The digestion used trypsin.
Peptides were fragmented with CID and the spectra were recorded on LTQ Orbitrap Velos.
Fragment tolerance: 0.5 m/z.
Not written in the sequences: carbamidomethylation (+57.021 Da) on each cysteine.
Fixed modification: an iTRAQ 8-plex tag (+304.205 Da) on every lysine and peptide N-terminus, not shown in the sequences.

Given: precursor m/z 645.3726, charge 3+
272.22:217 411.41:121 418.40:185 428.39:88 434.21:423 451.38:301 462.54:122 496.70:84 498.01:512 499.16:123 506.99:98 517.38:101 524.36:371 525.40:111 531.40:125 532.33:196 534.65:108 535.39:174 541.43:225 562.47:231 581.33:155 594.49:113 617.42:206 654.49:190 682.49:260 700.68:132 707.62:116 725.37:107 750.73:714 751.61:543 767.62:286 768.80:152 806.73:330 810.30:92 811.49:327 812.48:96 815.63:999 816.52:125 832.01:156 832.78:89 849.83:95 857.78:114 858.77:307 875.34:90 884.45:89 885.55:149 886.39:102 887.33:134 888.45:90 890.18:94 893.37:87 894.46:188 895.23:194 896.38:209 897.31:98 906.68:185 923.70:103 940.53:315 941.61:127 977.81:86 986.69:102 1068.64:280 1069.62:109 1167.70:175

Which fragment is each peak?
* 272.22 = y2
* 428.39 = y3
* 434.21 = y7(2+) or b1
* 462.54 = y8(2+)
* 498.01 = y9(2+)
* 517.38 = b2-H2O
* 524.36 = y4-NH3
* 525.40 = y4-NH3 13C
* 535.39 = b2
* 541.43 = y4
* 562.47 = y10(2+)
* 654.49 = y5
* 682.49 = b3
* 700.68 = y12(2+)
* 750.73 = y13(2+)
* 767.62 = y6
* 768.80 = y6 13C
* 811.49 = b4
* 812.48 = b4 13C
* 832.01 = b12(2+)
* 906.68 = y8-NH3
* 923.70 = y8
* 940.53 = b5
* 941.61 = b5 13C
* 1068.64 = b7
* 1069.62 = b7 13C
* 1167.70 = b8

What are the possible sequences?
ETFEEAGVLLLRPR 99%

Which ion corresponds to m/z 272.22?
Peak m/z 272.22 -> y2: the last 2 residues (PR), charge 1+.

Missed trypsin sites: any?
Missed sites: 0.

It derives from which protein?
Acyl-coenzyme A diphosphatase NUDT19 (Nudt19, Q6AYD9, Rattus norvegicus), residues 112 to 125.

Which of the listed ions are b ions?
b2, b3, b4, b5, b7, b8 and b12.